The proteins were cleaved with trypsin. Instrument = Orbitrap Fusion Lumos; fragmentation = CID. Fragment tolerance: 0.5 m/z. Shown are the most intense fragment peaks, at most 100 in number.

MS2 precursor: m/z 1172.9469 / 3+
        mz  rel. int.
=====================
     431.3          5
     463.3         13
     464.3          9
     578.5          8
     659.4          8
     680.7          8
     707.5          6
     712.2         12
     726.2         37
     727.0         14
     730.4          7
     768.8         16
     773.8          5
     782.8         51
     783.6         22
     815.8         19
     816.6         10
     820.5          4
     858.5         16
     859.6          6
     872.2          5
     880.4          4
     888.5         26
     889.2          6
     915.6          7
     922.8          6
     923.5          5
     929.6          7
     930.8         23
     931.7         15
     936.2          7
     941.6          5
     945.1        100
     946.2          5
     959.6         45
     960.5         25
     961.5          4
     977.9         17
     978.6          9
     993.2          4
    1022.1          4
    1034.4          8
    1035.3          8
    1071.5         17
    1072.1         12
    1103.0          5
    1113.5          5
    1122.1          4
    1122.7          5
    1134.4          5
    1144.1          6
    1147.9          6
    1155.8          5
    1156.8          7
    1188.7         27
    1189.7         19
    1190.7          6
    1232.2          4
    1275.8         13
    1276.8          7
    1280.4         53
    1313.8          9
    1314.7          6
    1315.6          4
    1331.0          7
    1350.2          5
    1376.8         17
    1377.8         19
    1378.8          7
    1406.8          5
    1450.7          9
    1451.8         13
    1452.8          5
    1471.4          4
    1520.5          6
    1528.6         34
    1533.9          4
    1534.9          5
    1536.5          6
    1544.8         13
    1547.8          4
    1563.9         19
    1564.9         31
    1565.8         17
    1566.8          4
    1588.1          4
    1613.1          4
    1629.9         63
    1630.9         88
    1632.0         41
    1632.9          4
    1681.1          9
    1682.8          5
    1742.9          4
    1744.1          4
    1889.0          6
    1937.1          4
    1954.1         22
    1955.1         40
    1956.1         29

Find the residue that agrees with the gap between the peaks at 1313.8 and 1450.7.
A residue mass of 137.1, that of histidine (H), matches the observed gap of 136.9.

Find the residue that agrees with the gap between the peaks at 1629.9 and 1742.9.
Between the peaks lies a gap of 113.0, matching leucine or isoleucine (L/I), for which the residue mass is 113.1.

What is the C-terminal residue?
K (lysine).

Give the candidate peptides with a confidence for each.
(+229.16)-NSPMAQTPPC(+57.02)HLPNIPGVTSPGTLIEDSK(+229.16)
Estimated probability: 99%

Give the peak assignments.
b2 431.3, y2 463.3, y3 578.5, b4 659.4, y4 707.5, b11^2+ 726.2, b5 730.4, b12^2+ or y20-H2O^3+ 782.8, y14^2+ 815.8, y5 820.5, b6 858.5, b6 13C 859.6, y15^2+ 872.2, y6-H2O 915.6, b7-H2O 941.6, b7 959.6, b7 13C 960.5, y17^2+ 977.9, b16^2+ 993.2, y18^2+ 1034.4, b18^2+ 1071.5, y9 1188.7, y9 13C 1189.7, y10 1275.8, y10 13C 1276.8, b10 1313.8, b10 13C 1314.7, y11 1376.8, b11 1450.7, y27-H2O^2+ 1534.9, b12 1563.9, y14 1629.9, y15 1742.9, y15 13C 1744.1, y17-NH3 1937.1, y17 1954.1

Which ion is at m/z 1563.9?
m/z 1563.9 is b12: the first 12 residues (NSPMAQTPPCHL), charge 1+.

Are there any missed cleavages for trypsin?
Count: 0.

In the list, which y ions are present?
y2, y3, y4, y5, y9, y10, y11, y14, y15, y17 and y18.

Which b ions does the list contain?
b2, b4, b5, b6, b7, b10, b11, b12, b16 and b18.